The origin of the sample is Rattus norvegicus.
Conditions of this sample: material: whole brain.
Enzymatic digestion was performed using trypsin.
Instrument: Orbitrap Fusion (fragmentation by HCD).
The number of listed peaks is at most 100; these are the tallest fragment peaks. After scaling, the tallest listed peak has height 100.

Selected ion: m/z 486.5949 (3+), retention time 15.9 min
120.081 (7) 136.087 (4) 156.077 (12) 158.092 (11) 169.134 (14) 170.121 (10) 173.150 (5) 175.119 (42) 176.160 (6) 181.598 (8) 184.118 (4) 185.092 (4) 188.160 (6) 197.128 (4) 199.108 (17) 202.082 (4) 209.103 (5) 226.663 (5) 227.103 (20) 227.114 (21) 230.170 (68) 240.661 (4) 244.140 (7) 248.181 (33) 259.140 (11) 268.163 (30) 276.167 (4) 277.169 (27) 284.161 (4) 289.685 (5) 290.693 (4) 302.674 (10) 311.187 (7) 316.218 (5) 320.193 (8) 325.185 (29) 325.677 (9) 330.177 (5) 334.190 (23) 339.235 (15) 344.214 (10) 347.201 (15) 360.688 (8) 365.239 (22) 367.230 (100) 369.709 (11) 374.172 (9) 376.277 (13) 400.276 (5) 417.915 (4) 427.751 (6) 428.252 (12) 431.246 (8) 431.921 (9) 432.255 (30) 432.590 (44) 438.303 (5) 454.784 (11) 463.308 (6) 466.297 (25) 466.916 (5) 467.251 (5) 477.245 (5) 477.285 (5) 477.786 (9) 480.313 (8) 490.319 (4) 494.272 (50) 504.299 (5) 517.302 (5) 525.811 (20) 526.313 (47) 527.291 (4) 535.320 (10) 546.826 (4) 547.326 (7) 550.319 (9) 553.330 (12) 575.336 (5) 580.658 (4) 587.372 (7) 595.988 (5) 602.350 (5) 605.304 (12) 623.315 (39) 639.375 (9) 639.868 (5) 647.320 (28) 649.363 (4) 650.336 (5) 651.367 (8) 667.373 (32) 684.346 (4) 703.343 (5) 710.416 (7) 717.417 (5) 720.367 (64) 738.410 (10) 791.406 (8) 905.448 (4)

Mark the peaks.
y(1) (175.119), y(2) (276.167), y(3) (347.201), y(4) (494.272), y(5) (623.315), y(6) (720.367), y(6)++ (360.688), y(7) (791.406), y(8) (905.448), b(1) (367.230), b(1)++ (184.118), b(2) (466.297), b(3) (553.330), b(3)++ (277.169), b(4) (667.373), b(4)++ (334.190), b(5) (738.410), b(5)++ (369.709), y(1)-NH3 (158.092), y(2)-NH3 (259.140), y(3)-NH3 (330.177), y(4)-NH3 (477.245), y(5)-H2O (605.304), y(6)-NH3 (703.343), b(3)-H2O (535.320), b(3)-H2O++ (268.163), b(4)-H2O (649.363), b(4)-H2O++ (325.185), b(4)-NH3++ (325.677), a(1) (339.235), a(2) (438.303), a(4) (639.375), a(5) (710.416), PE-CO internal (199.108), SN internal (202.082), PE internal (227.103), PEF internal (374.172), imm(F) (120.081), tag ion (230.170)

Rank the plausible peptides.
- [TMT6plex]-HVSNAPEFATR - 99%

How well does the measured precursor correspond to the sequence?
Calc. m/z 486.5948, error +0.2 ppm.

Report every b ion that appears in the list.
b1, b2, b3, b4 and b5.

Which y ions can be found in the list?
y1, y2, y3, y4, y5, y6, y7 and y8.

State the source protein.
Mitochondrial nicotinamide adenine dinucleotide transporter SLC25A51 (Slc25a51, Q52KK3), residues 112 to 122; number of other genes with the same peptide: 2.